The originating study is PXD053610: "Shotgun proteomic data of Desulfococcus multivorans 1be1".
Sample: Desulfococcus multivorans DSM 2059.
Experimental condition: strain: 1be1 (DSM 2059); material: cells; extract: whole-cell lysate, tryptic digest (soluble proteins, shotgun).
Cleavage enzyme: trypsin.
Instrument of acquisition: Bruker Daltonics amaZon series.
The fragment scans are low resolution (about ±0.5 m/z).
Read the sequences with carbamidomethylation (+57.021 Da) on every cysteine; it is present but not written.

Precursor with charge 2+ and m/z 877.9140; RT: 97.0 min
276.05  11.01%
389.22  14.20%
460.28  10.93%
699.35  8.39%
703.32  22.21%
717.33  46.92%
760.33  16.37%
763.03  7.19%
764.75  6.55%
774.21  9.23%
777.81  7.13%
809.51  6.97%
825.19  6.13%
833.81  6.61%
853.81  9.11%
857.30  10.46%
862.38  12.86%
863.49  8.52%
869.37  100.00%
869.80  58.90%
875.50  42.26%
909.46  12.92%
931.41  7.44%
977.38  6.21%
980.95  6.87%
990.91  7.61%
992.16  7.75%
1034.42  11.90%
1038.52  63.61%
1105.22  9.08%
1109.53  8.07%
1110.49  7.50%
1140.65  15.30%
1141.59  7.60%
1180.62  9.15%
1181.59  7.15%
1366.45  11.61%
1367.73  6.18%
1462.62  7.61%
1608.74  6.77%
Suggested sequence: AGFAVEAAYN[Deamidated]GNEALEK - 99%
Formula: C77H115N19O28 | Bond coverage: 8 of 16 | From protein: Response regulator receiver protein (dsmv_0506, S7TGC7) | Location: 26-42 | Organism: Desulfococcus multivorans | Precursor neutral mass: 1753.813 Da | Stretches of unproven order: A1-E6, N12-E13, L15-K17
Peak annotations:
* 389.22 = y3
* 460.28 = y4
* 703.32 = y6
* 760.33 = y7
* 875.50 = y8
* 1038.52 = y9
* 1109.53 = y10
* 1180.62 = y11
* 717.33 = b8
* 1366.45 = b14
* 857.30 = y8-H2O
* 699.35 = b8-H2O
* 862.38 = b9-H2O
* 977.38 = b10-H2O
* 1034.42 = b11-H2O
* 276.05 = y2 or b3
* 869.37 = p-H2O^2
* 869.80 = p-NH3^2
* 863.49 = b9-H2O+i
* 1181.59 = y11+i